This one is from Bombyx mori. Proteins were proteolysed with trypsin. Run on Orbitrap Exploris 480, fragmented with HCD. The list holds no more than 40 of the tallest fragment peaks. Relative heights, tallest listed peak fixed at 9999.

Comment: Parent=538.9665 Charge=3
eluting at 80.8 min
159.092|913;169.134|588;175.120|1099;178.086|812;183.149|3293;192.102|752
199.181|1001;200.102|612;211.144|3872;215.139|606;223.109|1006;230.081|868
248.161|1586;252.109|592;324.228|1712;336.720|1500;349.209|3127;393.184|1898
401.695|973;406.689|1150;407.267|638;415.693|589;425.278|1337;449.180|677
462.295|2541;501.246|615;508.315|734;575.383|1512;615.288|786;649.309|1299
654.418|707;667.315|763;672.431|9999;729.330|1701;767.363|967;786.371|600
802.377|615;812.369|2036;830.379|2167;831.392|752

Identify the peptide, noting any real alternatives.
YSLHNNTLPLLTTK
Assignment confidence: 99%
Alternative assignments: -

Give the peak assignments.
  672.431 y6
  211.144 int LP
  183.149 int LP-28
  349.209 y3
  462.295 y4
  830.379 b7
  812.369 b7-18
  324.228 int LPL
  729.330 b6
  248.161 y2
  575.383 y5
  336.720 y6^2+
  425.278 int TLPL
  406.689 b7-18^2+
  223.109 a2
  615.288 b5
  654.418 y6-18
  501.246 b4
  215.139 int TL
  252.109 int HN
  415.693 b7^2+

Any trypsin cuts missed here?
None.

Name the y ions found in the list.
y2, y3, y4, y5 and y6.

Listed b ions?
b4, b5, b6 and b7.